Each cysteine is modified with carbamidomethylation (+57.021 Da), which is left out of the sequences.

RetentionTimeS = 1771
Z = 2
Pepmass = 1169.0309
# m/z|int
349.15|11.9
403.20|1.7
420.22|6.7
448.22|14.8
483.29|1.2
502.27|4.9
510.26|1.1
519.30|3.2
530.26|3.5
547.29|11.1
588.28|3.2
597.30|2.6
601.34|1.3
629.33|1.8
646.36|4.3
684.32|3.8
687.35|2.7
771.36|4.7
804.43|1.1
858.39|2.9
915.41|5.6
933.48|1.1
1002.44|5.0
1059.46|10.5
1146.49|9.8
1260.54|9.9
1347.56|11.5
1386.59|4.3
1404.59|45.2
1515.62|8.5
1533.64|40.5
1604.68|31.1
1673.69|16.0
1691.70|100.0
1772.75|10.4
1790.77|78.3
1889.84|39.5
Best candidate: AYNVVVSAEGSNSGSGSSSSEAYK [0.99]
Mods: none | Share of listed intensity explained: 96% | Order taken from the database: A1-N3, E21-K24
Annotation: y4 (510.26) | y6 (684.32) | y7 (771.36) | y8 (858.39) | y9 (915.41) | y10 (1002.44) | y11 (1059.46) | y12 (1146.49) | y13 (1260.54) | y14 (1347.56) | y15 (1404.59) | y16 (1533.64) | y17 (1604.68) | y18 (1691.70) | y19 (1790.77) | y20 (1889.84) | b3 (349.15) | b4 (448.22) | b5 (547.29) | b6 (646.36) | b8 (804.43) | b9 (933.48) | y15-H2O (1386.59) | y16-H2O (1515.62) | y18-H2O (1673.69) | y19-H2O (1772.75) | b5-NH3 (530.26) | b6-NH3 (629.33) | a4 (420.22)

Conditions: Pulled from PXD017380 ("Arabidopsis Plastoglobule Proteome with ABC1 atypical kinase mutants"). The sample was taken from Arabidopsis thaliana. Experimental condition: strain: Col-0; time: 2.5 weeks growth; medium: soil, 16 hour photoperiod. Protease for the digest: trypsin. Source instrument: Q Exactive.